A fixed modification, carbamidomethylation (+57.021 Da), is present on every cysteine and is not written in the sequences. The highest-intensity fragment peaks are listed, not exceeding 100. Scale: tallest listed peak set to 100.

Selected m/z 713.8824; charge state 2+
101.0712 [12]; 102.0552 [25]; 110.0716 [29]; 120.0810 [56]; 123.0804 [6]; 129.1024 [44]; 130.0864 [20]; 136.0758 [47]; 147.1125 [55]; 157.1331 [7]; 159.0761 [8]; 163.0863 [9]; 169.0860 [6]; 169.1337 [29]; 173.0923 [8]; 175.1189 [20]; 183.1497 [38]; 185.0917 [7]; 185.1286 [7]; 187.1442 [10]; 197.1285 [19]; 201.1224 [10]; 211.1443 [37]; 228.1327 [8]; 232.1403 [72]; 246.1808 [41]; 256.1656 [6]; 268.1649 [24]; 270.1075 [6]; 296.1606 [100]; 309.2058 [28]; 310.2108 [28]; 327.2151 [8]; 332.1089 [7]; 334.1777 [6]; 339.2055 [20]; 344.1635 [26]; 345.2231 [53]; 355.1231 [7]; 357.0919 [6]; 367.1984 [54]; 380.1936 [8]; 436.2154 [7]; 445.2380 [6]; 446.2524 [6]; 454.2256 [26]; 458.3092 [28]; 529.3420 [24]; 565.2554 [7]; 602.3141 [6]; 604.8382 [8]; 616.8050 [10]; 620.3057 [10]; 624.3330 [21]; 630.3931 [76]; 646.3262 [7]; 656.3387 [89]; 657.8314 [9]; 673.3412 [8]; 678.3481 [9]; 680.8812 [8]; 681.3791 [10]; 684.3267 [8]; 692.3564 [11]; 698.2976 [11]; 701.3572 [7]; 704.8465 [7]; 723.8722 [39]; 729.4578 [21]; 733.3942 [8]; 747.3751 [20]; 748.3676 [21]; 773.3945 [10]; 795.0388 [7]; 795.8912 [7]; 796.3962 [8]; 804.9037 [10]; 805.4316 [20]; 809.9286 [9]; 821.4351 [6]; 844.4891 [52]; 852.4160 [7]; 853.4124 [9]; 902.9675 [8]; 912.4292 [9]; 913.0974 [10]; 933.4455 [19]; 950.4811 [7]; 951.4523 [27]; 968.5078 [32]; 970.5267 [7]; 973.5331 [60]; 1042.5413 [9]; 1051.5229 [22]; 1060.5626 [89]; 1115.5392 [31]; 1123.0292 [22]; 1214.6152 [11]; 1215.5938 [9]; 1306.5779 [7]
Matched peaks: {"101.0712": "immonium Q", "102.0552": "immonium E", "175.1189": "y1", "232.1403": "y2", "256.1656": "internal-ALA", "268.1649": "a3", "296.1606": "b3", "327.2151": "y3-H2O", "332.1089": "internal-SED", "339.2055": "a4", "345.2231": "y3", "367.1984": "b4", "436.2154": "b5-H2O", "454.2256": "b5", "458.3092": "y4", "529.3420": "y5", "565.2554": "b6-H2O", "630.3931": "y6", "698.2976": "b7", "729.4578": "y7", "844.4891": "y8", "951.4523": "b10-H2O", "973.5331": "y9", "1042.5413": "y10-H2O", "1060.5626": "y10"}
Proposed peptide: (-17.03)-QALASEDVTALLGR
Estimated confidence: secure, 99%
Other candidates: none
Modified residues: cyclisation to pyroglutamate on the N-terminus
Molecular formula: C61H103N17O22
Calculated monoisotopic mass: 1425.7464 Da
Precursor mass error: +2.7 ppm
Share of listed intensity explained: 40%
Protein match: Lysine-specific demethylase 5C (KDM5C, P41229)
Observed mass: 1425.750 Da
Stretches of unproven order: Q1-L3

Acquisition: The sample derives from Homo sapiens. Experimental condition: strain: U2OS; treatment: hydroxyurea; time: 24 h; extract: His10-SUMO-2 conjugate purification (denaturing). Enzyme used for proteolysis: trypsin. Fragmentation was carried out by HCD.